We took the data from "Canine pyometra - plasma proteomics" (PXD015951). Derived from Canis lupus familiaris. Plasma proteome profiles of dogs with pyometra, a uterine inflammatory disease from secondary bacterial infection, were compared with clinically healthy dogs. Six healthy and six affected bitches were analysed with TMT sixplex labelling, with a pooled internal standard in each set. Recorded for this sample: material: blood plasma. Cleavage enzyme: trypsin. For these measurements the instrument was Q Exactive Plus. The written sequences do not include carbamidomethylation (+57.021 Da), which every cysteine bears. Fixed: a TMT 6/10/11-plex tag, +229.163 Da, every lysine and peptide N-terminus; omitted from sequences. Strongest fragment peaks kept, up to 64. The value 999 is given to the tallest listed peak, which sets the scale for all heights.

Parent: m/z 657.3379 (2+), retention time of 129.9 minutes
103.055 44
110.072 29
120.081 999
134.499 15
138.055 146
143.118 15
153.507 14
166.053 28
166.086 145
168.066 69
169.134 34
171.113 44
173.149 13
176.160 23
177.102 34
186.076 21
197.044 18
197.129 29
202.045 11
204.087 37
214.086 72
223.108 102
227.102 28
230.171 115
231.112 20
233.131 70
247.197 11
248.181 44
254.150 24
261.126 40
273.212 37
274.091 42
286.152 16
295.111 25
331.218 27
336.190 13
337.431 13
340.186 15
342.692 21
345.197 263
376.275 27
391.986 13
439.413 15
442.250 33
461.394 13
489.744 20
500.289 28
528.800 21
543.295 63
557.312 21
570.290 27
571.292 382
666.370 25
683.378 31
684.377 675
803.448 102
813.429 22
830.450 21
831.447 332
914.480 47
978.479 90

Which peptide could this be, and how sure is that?
DPELFM[Oxidation]LGF (prob. 99%)

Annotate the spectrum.
120.081	F immonium
143.118	int. LG-CO
166.086	y1
171.113	int. LG
223.108	y2
227.102	int. PE
230.171	whole tag
233.131	int. M[Oxidation]L-CO
261.126	int. M[Oxidation]L
295.111	int. FM[Oxidation]
336.190	y3
340.186	int. PEL
345.197	b1
442.250	b2
543.295	a3
571.292	b3
666.370	b4-H2O
684.377	b4
803.448	a5
813.429	b5-H2O
831.447	b5
914.480	b6-CH4SO
978.479	b6